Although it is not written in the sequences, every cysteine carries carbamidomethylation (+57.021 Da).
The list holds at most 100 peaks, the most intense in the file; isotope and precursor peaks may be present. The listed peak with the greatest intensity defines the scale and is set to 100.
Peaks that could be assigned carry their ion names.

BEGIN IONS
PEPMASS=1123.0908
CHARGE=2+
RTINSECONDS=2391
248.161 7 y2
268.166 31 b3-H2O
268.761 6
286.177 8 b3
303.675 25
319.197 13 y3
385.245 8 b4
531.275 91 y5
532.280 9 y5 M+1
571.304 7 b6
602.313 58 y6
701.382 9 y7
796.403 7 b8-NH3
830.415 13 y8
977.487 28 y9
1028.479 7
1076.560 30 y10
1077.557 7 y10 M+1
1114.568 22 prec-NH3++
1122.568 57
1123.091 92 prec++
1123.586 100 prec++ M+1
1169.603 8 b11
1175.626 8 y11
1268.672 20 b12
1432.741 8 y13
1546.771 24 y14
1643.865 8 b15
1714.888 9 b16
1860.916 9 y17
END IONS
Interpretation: ATLVADKNEQVVFEVAPDATK
P(correct): 99%
Not ruled out: none found
Molecular formula: C99H161N25O34
Calculated monoisotopic mass: 2244.1638 Da
Mass error: +1.5 ppm
Share of listed intensity explained: 87%
Cleavages seen: 14 of 20
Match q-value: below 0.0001
Order taken from the database: A1-L3, A5-D6, E9-Q10, P17-D18, T20-K21

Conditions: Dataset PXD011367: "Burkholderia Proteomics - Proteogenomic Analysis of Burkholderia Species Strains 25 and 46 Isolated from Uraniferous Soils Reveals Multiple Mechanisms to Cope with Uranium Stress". Origin (species): Burkholderia sp. H5.7(2011). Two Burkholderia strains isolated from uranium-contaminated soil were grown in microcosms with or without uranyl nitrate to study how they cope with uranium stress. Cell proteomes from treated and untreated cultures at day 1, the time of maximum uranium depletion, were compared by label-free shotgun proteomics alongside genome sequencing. Sample conditions: strain: SRS-46; genome: SAMN08567954; material: cells; treatment: untreated (no uranium); dose: 0 µM uranium; time: 1 day; medium: 4 M medium with 0.04% yeast extract. The enzyme used for digestion was trypsin. The mass spectrometer was Q Exactive.